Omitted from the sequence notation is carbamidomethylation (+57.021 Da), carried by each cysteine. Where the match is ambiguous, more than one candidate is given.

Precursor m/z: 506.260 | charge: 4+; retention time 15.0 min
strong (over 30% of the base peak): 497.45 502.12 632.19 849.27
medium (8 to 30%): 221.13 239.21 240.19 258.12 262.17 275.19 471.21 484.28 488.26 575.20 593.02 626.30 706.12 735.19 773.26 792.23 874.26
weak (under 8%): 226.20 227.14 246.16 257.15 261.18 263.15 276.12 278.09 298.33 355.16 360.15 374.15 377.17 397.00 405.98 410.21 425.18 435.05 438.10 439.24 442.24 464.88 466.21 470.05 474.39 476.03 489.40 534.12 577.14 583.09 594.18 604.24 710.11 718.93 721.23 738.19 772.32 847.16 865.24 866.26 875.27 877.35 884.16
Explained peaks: 604.24 is y5; 877.35 is y8; 593.02 is y11++; 706.12 is y13++; 471.21 is y13+++; 632.19 is y17+++; 226.20 is b2; 874.26 is b16++; 258.12 is y2-H2O; 626.30 is b17+++ or y17-H2O+++; 502.12 is precursor-H2O++++
Ranking:
1. KPEKEPEAVHSADKAEEK: almost certain, 99%
Chemical formula: C86H140N24O32; Calculated monoisotopic mass: 2021.0065 Da; Matched intensity: 26%; From protein: Spore coat protein O (cotO, O31622); Residues: 128-145; Observed mass: 2021.011 Da; Residues whose order the peaks leave open: E3-E5, P6-E7, A8-H10, S11-D13, K14-E16, E17-K18

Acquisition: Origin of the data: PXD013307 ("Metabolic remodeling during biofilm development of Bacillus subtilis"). Species: Bacillus subtilis subsp. subtilis NCIB 3610 = ATCC 6051 = DSM 10. Sample conditions: strain: NCIB 3610; material: pellicle biofilm cells; time: 32 h. Protease for the digest: trypsin. The method of fragmentation was HCD. Expect fragment mass errors of up to 0.5 m/z.